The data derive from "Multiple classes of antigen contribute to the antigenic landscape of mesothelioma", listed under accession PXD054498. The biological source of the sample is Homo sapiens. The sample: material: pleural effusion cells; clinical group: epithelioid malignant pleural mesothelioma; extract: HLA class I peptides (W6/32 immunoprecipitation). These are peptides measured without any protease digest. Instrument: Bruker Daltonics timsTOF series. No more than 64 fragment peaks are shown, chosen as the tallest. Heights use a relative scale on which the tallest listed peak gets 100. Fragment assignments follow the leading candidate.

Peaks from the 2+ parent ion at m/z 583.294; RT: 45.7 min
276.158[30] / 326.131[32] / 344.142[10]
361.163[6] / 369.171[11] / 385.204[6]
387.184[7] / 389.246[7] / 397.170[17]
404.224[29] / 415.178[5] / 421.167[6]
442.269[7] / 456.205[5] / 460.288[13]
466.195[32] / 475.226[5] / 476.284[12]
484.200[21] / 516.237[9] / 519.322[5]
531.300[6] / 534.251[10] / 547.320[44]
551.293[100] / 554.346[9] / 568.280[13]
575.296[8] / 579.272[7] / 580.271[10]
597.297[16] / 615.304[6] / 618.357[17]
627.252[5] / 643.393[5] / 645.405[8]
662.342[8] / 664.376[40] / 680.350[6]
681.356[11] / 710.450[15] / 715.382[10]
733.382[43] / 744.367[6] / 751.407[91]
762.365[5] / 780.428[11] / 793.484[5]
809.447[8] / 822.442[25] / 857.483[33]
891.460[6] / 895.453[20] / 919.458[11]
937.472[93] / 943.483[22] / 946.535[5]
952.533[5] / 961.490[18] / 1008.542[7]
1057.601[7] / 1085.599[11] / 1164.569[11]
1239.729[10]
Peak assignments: 326.13 (b3-H2O+); 344.14 (b3+); 387.18 (a4+); 389.25 (internal-IFK); 397.17 (b4-H2O+); 404.22 (y3+); 415.18 (b4+); 460.29 (internal-IFKA); 476.28 (internal-SIFK); 484.20 (b5-H2O+); 551.29 (y4+); 664.38 (y5+); 751.41 (y6+); 762.37 (b7+); 822.44 (y7+); 919.46 (y8-H2O+); 937.47 (y8+); 943.48 (b9-H2O+); 961.49 (b9+)
Proposed peptide: EVDASIFKAW (confidence 99%)
Modified residues: none; Monoisotopic mass: 1164.5815 Da; Explained intensity: 52%; Cleavages seen: 7 of 9; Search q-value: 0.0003; Source protein: Interferon regulatory factor 8 (IRF8, Q02556); Observed mass: 1164.573 Da